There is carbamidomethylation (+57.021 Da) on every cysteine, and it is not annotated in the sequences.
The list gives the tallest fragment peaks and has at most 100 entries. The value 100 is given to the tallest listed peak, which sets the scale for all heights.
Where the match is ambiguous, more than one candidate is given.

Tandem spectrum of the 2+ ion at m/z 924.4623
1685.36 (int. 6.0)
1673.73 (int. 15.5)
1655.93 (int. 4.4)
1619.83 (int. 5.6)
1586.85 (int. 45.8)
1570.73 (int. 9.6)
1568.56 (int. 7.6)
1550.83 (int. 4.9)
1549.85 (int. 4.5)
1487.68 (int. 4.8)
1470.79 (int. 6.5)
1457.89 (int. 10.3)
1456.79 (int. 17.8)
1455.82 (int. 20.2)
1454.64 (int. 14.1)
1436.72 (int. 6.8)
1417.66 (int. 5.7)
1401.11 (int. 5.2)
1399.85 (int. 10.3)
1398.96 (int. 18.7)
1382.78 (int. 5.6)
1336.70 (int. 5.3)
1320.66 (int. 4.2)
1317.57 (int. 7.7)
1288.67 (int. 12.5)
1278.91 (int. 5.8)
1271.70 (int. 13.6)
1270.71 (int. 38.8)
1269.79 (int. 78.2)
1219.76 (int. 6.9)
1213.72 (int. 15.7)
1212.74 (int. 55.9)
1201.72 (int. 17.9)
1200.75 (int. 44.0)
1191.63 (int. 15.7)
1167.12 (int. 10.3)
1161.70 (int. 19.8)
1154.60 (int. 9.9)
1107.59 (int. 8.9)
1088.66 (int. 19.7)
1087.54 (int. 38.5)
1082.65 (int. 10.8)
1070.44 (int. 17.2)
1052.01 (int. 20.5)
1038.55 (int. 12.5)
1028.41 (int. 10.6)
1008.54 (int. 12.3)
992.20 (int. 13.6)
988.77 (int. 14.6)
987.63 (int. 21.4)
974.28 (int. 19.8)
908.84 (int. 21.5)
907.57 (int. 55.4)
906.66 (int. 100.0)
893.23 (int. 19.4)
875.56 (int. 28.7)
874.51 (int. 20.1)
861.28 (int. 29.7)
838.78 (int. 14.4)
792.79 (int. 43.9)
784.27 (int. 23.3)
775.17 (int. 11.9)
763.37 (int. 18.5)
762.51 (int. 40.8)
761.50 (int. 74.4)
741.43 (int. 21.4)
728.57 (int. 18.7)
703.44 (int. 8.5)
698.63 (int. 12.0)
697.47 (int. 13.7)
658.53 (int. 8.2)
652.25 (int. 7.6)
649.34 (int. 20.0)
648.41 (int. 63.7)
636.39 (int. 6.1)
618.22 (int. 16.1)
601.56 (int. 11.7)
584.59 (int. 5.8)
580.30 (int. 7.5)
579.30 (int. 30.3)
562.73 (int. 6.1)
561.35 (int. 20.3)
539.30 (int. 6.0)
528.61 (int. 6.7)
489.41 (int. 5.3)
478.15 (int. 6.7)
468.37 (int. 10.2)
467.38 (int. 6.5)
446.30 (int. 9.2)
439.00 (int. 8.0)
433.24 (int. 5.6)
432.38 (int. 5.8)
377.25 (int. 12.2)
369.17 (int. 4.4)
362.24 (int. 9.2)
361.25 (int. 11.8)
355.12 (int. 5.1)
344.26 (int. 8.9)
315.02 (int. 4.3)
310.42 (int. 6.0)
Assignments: 344.26: y3-NH3, 361.25: y3, 432.38: y4, 561.35: y5, 579.30: b5, 580.30: b5 isotope, 618.22: b6-H2O, 636.39: b6, 648.41: y6, 649.34: y6 isotope, 728.57: y14^2+, 761.50: y7, 762.51: y7 isotope, 792.79: y15^2+, 861.28: b8, 874.51: y8, 987.63: y9, 988.77: y9 isotope, 1070.44: b10-NH3, 1087.54: b10, 1088.66: b10 isotope, 1200.75: b11, 1201.72: b11 isotope, 1212.74: y11, 1213.72: y11 isotope, 1269.79: y12, 1270.71: y12 isotope, 1398.96: y13, 1399.85: y13 isotope, 1455.82: y14, 1456.79: y14 isotope, 1470.79: b14-NH3, 1487.68: b14, 1586.85: b15, 1655.93: b16-H2O, 1673.73: b16
Plausible peptides:
  TM[Dioxidation]QGEGPQLLLSEAVSR - good, 85%
  none of these - speculative, 15%
Formula: C76H130N22O29S
Calculated mass: 1846.9095 Da
Precursor mass error: +0.3 ppm
Intensity explained: 54%
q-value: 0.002
Source protein: Large proline-rich protein BAG6 (BAG6, P46379)
Protein positions: 1053-1069
Organism: Homo sapiens
Precursor neutral mass: 1846.910 Da

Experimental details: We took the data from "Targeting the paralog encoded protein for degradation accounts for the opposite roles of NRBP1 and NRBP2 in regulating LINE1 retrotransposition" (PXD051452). This sample is of Homo sapiens origin. Conditions of this sample: strain: MCF-7; material: cells; extract: immunoprecipitate, in-gel trypsin digest. Proteins were cut into peptides with trypsin. Fragments were measured at unit resolution, so match them within 0.5 m/z.